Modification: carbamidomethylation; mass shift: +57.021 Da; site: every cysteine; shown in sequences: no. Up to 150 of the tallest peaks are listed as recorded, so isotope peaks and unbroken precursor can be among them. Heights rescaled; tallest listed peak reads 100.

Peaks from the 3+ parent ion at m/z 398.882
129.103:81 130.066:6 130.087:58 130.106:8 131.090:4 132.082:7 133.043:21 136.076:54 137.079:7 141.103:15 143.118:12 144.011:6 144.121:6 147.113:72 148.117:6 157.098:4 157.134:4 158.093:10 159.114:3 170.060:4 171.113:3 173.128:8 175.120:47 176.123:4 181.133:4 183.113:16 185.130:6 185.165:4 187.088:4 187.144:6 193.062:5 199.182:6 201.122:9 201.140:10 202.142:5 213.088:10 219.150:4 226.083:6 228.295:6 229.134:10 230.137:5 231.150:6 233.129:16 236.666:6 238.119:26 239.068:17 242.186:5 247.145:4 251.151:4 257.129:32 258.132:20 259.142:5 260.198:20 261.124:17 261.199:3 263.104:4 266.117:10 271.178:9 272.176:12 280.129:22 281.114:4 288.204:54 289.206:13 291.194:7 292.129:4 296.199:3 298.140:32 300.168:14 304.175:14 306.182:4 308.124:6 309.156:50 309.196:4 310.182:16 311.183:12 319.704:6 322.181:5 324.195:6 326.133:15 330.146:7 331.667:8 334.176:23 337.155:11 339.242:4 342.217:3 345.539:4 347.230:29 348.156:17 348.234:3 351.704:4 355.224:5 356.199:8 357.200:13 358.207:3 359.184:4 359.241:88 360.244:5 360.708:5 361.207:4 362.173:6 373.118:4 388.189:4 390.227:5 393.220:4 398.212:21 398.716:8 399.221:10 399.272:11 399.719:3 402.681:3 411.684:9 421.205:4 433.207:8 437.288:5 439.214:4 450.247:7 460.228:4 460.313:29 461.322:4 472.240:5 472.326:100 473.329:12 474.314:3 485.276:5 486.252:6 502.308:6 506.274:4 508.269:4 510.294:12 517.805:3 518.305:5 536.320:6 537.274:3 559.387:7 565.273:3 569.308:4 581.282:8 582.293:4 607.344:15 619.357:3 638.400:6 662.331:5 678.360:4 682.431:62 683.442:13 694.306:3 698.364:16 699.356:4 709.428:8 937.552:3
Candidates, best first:
1. CPDIAHQLIK	0.90
PTMs: only the fixed ones
Calculated mass: 1193.6227 Da
Matched intensity: 19%
Observed mass: 1193.624 Da
Residues whose order the peaks leave open: none
Fragment annotation: y1-H2O at 129.103, y1-NH3 at 130.087, y1-H2O M+1 at 130.106, y1-NH3 M+1 at 131.090, a1 at 133.043, y1 at 147.113, y1 M+1 at 148.117, y3++ at 187.144, y2-H2O at 242.186, y2 at 260.198, y2 M+1 at 261.199, y5++ at 319.704, y9+++ at 345.539, y6++ at 355.224, b3 at 373.118, b7-H2O++ at 402.681, b7++ at 411.684, y9++ at 517.805, y5 at 638.400, b6 at 694.306, y6 at 709.428, y8 at 937.552

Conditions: Sample source (organism): Bombyx mori. Recorded for this sample: material: whole animal; time: pupa, day 3 post-pupation; stage: pupa. The proteins had been digested by trypsin. Fragment spectra were generated by HCD and measured on Orbitrap Exploris 480.